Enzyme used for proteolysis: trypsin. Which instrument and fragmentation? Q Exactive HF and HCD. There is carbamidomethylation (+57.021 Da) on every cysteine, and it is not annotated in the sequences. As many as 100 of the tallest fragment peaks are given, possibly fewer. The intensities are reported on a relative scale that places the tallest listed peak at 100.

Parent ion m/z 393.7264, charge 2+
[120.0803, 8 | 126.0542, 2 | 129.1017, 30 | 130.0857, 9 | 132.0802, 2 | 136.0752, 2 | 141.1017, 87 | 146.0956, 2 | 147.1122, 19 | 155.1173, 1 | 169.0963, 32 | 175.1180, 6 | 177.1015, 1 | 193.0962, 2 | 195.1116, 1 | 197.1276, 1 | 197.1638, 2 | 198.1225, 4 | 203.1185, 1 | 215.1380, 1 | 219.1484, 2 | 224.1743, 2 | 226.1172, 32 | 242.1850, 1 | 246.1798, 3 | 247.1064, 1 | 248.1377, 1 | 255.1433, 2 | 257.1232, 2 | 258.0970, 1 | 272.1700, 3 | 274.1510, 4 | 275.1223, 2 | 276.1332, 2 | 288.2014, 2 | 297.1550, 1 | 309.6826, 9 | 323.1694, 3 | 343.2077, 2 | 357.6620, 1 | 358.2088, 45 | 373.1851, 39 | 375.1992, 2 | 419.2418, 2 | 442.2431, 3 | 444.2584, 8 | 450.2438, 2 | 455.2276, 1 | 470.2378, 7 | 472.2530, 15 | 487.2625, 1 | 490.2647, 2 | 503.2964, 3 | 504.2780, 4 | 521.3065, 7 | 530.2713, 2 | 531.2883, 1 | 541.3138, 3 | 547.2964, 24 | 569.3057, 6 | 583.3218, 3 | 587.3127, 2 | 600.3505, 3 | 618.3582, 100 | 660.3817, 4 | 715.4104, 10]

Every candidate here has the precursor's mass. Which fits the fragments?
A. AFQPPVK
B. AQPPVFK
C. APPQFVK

Candidate C, APPQFVK.

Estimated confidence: high, 99%
What each peak is: 618.3582: y5, 141.1017: a2, 358.2088: y6 2+, 373.1851: PQF internal, 226.1172: PQ internal, 169.0963: b2, 129.1017: y1-H2O, 147.1122: y1, 472.2530: PQFV internal, 715.4104: y6, 130.0857: y1-NH3, 309.6826: y5 2+, 120.0803: imm. F, 470.2378: PPQF internal, 521.3065: y4, 569.3057: PPQFV internal, 198.1225: PQ-CO internal, 504.2780: y4-NH3, 246.1798: y2, 323.1694: PPQ internal, 503.2964: y4-H2O, 276.1332: QF internal, 375.1992: QFV internal, 195.1116: PP internal, 248.1377: b3-H2O